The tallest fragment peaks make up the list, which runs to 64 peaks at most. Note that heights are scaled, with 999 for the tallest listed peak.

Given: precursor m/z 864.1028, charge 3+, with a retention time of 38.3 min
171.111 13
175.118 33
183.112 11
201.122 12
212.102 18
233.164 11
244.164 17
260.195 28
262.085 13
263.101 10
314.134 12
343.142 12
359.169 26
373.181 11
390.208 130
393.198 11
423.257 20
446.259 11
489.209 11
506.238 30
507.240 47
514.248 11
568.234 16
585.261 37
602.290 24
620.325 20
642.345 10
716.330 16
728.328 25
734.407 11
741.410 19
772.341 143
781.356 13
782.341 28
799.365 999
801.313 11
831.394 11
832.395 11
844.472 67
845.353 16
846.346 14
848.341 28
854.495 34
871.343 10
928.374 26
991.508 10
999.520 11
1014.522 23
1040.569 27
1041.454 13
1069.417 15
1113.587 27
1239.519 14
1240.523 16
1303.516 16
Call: KLIDN(deam)GVLC(cam)VTEAANM(ox)PSTLDAIK
Reliability: 80%
Precursor neutral mass: 2589.287 Da
What each peak is: 260.20 -> y2+, 446.26 -> y4+, 642.35 -> b6+, 741.41 -> b7+, 844.47 -> y8+, 854.50 -> b8+, 991.51 -> y9+, 1014.52 -> b9+, 1113.59 -> b10+

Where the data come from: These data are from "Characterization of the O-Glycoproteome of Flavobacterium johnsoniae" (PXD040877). Organism of origin: Flavobacterium johnsoniae UW101. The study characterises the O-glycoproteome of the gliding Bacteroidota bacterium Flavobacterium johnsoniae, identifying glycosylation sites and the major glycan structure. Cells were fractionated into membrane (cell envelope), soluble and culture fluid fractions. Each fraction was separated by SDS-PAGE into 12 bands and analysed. The sample: strain: UW101; material: soluble fraction; extract: SDS-PAGE gel bands, trypsin digest. Digestion of the proteins employed trypsin. Analysis was carried out on Orbitrap Fusion Lumos.